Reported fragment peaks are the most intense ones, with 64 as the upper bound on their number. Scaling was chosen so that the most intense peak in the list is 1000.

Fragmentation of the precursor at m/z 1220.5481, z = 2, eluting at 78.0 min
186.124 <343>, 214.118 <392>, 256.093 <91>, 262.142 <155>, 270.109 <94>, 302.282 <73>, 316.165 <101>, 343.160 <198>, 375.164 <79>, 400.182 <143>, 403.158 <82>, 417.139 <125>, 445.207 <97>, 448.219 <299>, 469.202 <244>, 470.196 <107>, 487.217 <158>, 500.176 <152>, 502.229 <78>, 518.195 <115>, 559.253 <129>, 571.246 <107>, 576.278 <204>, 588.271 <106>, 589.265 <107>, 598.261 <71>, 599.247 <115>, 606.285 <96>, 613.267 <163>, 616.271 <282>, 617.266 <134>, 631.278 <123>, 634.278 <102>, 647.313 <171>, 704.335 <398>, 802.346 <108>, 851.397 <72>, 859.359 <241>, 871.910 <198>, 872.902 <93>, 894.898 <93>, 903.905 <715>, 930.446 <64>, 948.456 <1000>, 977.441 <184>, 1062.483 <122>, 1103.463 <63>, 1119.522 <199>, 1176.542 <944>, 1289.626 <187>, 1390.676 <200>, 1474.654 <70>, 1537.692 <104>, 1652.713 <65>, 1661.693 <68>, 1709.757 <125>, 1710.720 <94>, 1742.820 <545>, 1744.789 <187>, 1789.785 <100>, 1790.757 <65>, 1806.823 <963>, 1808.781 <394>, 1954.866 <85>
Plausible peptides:
#1 NVEGSFPGDM(ox)TIGGNPFGAQWDK (99%)
Theoretical neutral mass: 2439.0801 Da
Explained intensity: 73%
Neutral mass: 2439.082 Da
Residues the ladder does not order: N1-V2, G8-D9, G14-N15, D22-K23
Peaks accounted for: 948.456 (y8) | 1806.823 (y17) | 1176.542 (y11) | 903.905 (y17^2) | 1742.820 (y17-CH4SO) | 704.335 (y6) | 214.118 (b2) | 186.124 (a2) | 448.219 (y3) | 616.271 (b6-H2O) | 469.202 (b5-H2O) | 576.278 (y4) | 1390.676 (y13) | 1119.522 (y10) | 343.160 (b3) | 871.910 (y17-CH4SO^2) | 1289.626 (y12) | 977.441 (y18^2) | 647.313 (y5) | 487.217 (b5) | 262.142 (y2) | 400.182 (b4) | 559.253 (y4-NH3) | 1709.757 (y16) | 631.278 (int PGDM(ox)TI) | 518.195 (int PGDM(ox)T) | 1537.692 (y14) | 634.278 (b6) | 1789.785 (y17-NH3) | 606.285 (a6) | 270.109 (int PGD) | 894.898 (y17-H2O^2) | 851.397 (y7) | 930.446 (y8-H2O)

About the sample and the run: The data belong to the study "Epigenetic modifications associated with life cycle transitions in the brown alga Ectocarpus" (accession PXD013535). Organism: Ectocarpus siliculosus. Recorded for this sample: strain: Ec32; material: histones from isolated nuclei; extract: acid-extracted histones, SDS-PAGE gel band, protease digest. Cleavage enzyme: trypsin. Instrument = Q Exactive HF-X; fragmentation = HCD.